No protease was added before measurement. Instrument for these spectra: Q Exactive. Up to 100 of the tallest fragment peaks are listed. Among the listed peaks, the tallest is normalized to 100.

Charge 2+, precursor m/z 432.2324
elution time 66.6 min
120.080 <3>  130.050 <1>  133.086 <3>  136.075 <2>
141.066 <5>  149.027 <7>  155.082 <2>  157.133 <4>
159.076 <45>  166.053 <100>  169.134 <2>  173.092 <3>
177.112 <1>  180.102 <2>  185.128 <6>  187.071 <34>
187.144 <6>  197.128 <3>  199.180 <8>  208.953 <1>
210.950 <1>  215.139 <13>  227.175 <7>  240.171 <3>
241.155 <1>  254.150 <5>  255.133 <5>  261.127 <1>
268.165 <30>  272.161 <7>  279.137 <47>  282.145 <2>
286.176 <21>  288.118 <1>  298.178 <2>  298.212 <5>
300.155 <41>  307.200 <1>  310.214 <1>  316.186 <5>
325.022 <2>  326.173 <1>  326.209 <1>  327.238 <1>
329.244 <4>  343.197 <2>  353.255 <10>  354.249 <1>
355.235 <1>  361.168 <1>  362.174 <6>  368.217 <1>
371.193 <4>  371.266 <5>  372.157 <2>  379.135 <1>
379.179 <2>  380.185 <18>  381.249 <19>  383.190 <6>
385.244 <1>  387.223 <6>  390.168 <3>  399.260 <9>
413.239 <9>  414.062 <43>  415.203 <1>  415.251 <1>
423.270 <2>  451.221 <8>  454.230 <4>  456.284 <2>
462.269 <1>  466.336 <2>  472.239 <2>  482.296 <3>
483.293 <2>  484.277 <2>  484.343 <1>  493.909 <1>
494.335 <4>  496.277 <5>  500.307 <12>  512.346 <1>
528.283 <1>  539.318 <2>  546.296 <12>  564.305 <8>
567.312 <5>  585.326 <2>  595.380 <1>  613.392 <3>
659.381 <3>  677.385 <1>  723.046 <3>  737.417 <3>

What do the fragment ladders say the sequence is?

Charge 2+ and m/z 432.2324 put the neutral mass of the precursor at 862.450 Da.

y ions, from the C-terminus, starting at water plus a proton (19.018):
y1 166.053: +147.035 = M(+15.99)
y2 279.137: +113.084 = L/I
y3 380.185: +101.048 = T
y4 451.221: +71.036 = A
y5 564.305: +113.084 = L/I
y6 677.385: +113.080 = L/I
Last y ion to whole peptide (MH+): 186.07 = possibly W, or A + D, or E + G

b-ion ladder, read starting at the N-terminus, from a single proton (1.007):
b(n) 187.071: +186.064 = possibly W, or A + D, or E + G
b(n) 300.155: +113.084 = L/I
b(n) 413.239: +113.084 = L/I
b(n) 484.277: +71.038 = A
b(n) 585.326: +101.049 = T
Step from the last b ion to MH+ less water: 260.12 = possibly L/I + M(+15.99), or P + Y

Putting the steps together: <186.064>LLATLM[Oxidation]. This is not a full sequence. L = Leu or Ile.

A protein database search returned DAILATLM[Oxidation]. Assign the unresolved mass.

186.064 = DA (calculated 186.064)
Whole peptide: calculated 862.447 Da, measured 862.450.

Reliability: very strong
Ion assignments: y1 166.053, y2 279.137, a2 159.076, b3 300.155, b2 187.071, internal LAT-H2O 268.165, internal LAT 286.176, y3 380.185, y2-CH4SO 215.139, y5-H2O 546.296, y5-CH4SO 500.307, b4 413.239, internal ILAT 399.260, y5 564.305, y4 451.221, internal IL-CO 199.180, internal IL 227.175, a3 272.161, internal AI 185.128, y3-H2O 362.174, y4-CH4SO 387.223, b6-H2O 567.312, y3-CH4SO 316.186, internal AIL 298.212, internal AI-CO 157.133, y6-H2O 659.381, internal AT 173.092, y6-CH4SO 613.392, b5 484.277, a5 456.284, b6 585.326, b3-H2O 282.145, internal AT-H2O 155.082, y6 677.385, a4 385.244, y2-H2O 261.127